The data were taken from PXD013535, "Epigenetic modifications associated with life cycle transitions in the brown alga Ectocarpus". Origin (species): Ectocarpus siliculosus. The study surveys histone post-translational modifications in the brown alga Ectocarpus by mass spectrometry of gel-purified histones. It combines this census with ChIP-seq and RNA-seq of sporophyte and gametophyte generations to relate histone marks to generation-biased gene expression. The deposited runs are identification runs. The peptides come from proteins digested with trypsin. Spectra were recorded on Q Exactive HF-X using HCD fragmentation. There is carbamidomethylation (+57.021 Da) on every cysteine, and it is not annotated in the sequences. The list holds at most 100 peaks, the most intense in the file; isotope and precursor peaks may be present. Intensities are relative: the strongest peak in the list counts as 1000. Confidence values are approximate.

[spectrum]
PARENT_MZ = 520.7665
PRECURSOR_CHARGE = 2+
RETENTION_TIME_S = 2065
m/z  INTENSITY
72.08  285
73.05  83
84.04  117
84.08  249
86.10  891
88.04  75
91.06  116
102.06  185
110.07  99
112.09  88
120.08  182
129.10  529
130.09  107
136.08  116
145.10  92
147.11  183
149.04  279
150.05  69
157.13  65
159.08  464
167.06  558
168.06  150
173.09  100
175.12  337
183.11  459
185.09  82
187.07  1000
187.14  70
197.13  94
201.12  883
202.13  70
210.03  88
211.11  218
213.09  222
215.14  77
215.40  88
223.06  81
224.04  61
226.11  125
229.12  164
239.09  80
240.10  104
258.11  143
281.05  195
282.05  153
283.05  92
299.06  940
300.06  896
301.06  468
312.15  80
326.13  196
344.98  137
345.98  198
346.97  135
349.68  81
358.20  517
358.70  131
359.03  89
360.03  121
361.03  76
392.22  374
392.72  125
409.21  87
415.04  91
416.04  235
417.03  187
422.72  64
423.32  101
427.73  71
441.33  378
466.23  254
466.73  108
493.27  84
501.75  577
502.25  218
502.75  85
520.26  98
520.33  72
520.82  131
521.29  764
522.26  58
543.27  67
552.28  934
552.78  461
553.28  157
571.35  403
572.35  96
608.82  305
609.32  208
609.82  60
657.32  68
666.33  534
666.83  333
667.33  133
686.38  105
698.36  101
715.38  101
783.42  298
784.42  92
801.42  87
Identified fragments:
147.11 y1
571.35 y5
686.38 y6
783.42 y7
392.22 y7(2+)
427.73 y8(2+)
187.07 b2
258.11 b3
129.10 y1-H2O
130.09 y1-NH3
358.20 y3-NH3
240.10 b3-H2O
88.04 a1
159.08 a2
312.15 int. DPV
409.21 int. PDPV
72.08 imm. V
84.04 imm. E-H2O
84.08 imm. K-NH3
102.06 imm. E
392.72 y7(2+) iso1
572.35 y5 iso1
784.42 y7 iso1
Candidates:
- DAAPDPVVEK (very high, 99%)
Modified residues: none
Calculated monoisotopic mass: 1039.5186 Da
Precursor mass error: -0.1 ppm
Share of listed intensity explained: 25%
Protein match: Glucose-6-phosphate 1-dehydrogenase (G6PDH, D7FLD0)
Residues: 80-89
Species: Ectocarpus siliculosus
Observed mass: 1039.518 Da
Order not shown by the fragments: D1-A2, P6-E9